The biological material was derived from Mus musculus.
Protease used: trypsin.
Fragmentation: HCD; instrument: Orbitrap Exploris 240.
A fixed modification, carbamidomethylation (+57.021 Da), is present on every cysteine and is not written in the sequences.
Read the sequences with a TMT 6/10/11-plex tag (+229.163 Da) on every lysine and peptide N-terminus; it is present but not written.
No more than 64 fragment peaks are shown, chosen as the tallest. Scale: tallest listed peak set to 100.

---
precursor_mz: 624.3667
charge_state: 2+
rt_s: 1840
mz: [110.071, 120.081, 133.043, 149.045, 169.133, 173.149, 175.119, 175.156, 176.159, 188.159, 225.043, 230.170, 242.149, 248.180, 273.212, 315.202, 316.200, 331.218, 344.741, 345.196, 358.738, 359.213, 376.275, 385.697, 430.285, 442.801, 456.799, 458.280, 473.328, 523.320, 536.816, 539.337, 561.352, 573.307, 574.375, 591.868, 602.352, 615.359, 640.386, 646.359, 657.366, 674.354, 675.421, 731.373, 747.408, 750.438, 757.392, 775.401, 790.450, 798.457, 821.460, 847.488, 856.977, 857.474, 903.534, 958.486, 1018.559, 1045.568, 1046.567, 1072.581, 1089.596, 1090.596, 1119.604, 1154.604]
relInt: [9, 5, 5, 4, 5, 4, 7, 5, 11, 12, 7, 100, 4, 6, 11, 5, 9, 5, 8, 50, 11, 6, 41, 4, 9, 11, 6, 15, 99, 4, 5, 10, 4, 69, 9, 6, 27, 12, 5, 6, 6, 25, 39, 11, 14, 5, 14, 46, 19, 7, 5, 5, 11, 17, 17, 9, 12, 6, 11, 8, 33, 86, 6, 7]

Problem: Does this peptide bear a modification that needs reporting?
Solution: None to report.

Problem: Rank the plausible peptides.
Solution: DIDTTPK (very strong)

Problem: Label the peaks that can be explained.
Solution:
mz,ion
376.275,y1
473.328,y2
574.375,y3
675.421,y4
790.450,y5
903.534,y6
345.196,b1
458.280,b2
573.307,b3
674.354,b4
775.401,b5
757.392,b5-H2O
430.285,a2
646.359,a4
747.408,a5
615.359,precursor-H2O++
230.170,intact tag

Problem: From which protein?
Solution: Cytochrome P450, family 2, subfamily c, polypeptide 69 (Cyp2c69, E9PXC3), residues 466 to 472.